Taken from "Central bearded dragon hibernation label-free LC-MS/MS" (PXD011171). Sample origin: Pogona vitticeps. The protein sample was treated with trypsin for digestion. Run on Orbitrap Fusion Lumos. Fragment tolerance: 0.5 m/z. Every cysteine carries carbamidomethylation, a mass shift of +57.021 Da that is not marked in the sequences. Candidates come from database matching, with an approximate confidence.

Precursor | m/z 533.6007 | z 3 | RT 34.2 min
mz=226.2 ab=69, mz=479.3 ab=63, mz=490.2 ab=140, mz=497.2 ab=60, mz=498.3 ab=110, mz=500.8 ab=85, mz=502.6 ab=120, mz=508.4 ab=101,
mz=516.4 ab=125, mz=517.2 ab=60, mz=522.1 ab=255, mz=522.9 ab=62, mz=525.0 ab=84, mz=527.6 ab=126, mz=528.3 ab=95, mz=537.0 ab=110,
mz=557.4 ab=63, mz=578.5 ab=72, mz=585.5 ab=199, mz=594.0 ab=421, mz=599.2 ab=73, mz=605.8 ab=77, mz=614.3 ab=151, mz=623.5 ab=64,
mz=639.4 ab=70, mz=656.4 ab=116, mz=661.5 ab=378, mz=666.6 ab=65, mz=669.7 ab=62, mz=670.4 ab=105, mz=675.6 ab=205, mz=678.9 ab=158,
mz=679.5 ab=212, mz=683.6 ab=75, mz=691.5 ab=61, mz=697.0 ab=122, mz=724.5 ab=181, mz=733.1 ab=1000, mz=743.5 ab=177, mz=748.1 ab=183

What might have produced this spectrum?
NQENLEKSASSHVR
Confidence in the match: 99%
Competing matches: none

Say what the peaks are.
b(2)-17 = 226.2 | y(4) = 498.3 | y(9)^2 = 500.8 | y(10)^2 = 557.4 | y(5) = 585.5 | b(5) = 599.2 | y(11)^2 = 614.3 | y(6)-17 = 639.4 | y(6) = 656.4 | y(12)^2 = 678.9 | y(7) = 743.5

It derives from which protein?
Uncharacterized protein C1orf21 homolog (C4H1orf21, A0A6J0TXJ7), residues 59 to 72.

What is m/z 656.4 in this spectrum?
The identity of the m/z 656.4 peak is y(6): the last 6 residues (ASSHVR), charge 1+.